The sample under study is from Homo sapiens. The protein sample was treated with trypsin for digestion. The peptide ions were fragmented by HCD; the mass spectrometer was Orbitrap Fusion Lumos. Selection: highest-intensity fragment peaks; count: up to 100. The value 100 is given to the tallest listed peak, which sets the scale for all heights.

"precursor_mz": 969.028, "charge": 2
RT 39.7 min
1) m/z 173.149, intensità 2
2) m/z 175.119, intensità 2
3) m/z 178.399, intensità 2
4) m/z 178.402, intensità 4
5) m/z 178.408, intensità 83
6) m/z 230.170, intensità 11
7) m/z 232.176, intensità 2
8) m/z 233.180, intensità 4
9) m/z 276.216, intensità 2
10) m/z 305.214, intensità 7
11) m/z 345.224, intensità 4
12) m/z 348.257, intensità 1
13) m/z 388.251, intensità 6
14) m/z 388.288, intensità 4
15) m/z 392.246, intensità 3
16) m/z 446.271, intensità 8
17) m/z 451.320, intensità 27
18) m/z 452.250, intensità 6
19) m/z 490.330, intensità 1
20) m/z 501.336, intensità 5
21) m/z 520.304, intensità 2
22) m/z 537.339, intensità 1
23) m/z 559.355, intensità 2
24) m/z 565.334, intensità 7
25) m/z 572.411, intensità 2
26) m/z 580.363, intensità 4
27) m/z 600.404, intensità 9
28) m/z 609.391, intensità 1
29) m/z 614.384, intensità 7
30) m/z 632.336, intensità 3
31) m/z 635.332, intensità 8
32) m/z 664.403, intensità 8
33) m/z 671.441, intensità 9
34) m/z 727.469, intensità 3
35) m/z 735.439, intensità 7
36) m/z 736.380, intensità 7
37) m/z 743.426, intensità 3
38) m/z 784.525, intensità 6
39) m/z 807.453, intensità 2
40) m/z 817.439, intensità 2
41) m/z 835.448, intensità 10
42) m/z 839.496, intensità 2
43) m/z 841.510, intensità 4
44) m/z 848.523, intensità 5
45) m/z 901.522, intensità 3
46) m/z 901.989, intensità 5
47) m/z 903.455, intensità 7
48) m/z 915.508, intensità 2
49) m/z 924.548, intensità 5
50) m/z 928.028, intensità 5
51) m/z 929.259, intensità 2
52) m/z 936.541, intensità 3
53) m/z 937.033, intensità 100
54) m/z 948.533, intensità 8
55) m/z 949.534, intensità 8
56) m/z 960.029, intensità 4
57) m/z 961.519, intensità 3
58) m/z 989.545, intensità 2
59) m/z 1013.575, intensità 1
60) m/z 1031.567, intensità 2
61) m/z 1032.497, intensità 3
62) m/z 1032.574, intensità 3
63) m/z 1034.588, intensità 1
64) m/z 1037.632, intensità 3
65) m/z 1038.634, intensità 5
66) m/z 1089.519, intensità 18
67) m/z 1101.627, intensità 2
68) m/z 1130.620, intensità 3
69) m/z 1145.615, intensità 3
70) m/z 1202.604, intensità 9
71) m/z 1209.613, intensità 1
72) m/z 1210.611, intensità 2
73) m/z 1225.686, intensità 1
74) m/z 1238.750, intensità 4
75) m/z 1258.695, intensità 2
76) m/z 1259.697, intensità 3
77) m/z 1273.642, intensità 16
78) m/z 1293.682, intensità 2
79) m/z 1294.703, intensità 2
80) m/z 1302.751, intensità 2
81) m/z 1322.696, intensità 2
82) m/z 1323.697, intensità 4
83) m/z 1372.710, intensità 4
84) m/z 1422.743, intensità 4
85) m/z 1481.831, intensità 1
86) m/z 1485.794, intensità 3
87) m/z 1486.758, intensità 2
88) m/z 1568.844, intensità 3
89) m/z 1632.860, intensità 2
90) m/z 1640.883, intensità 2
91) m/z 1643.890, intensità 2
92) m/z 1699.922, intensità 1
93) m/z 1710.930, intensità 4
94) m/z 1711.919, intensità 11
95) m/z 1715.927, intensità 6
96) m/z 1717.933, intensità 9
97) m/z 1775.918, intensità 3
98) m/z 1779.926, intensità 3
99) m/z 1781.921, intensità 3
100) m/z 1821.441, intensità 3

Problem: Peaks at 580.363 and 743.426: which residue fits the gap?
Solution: The gap equals 163.063 and corresponds to tyrosine (Y), which has a residue mass of 163.063.

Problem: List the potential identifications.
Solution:
#1 [+304.2071]-M[+15.9949]LVALGEC[+57.0215]YEK[+304.2071] (prob. 90%)

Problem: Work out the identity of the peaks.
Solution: y1 (451.320), y6 (1089.519), y8 (1273.642), b3-CH4SO (600.404), y7 (1202.604), b4-CH4SO (671.441), b3 (664.403), cleaved tag (305.214), b4 (735.439), y4 (903.455), b2 (565.334), b1 (452.250), b5-CH4SO (784.525), b5 (848.523), b2-CH4SO (501.336), y2 (580.363), y9 (1372.710), y3 (743.426), y5 (1032.497), y10 (1485.794), b8-CH4SO (1130.620), b9-CH4SO (1293.682), b7 (1034.588), a2 (537.339)

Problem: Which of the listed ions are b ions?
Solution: b1, b2, b3, b4, b5 and b7.